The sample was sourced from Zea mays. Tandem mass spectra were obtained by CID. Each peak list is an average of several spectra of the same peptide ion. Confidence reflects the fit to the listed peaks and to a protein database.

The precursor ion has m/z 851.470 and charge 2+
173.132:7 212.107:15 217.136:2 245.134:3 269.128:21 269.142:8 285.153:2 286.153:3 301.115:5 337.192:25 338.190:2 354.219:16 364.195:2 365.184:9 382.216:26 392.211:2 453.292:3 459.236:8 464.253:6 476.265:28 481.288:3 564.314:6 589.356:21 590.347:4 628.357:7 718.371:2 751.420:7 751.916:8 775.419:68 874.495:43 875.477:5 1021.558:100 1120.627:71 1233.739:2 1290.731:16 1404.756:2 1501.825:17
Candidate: TVPNGLVFVGELPFGR (firm)
Molecular formula: C80H124N20O21; Bond coverage: 10 of 15
Peak annotations:
ion	m/z
a2	173.132
int. PN	212.107
int. PF-CO	217.136
int. PF	245.134
int. PNG	269.128
int. PNGL	382.216
y4-NH3	459.236
y4	476.265
int. PNGLV	481.288
b6-H2O	564.314
y5	589.356
int. PNGLVF	628.357
y14^2	751.420
y14^2 isotope	751.916
y7	775.419
y8	874.495
y9	1021.558
y10	1120.627
y11	1233.739
y12	1290.731
y13	1404.756
y14	1501.825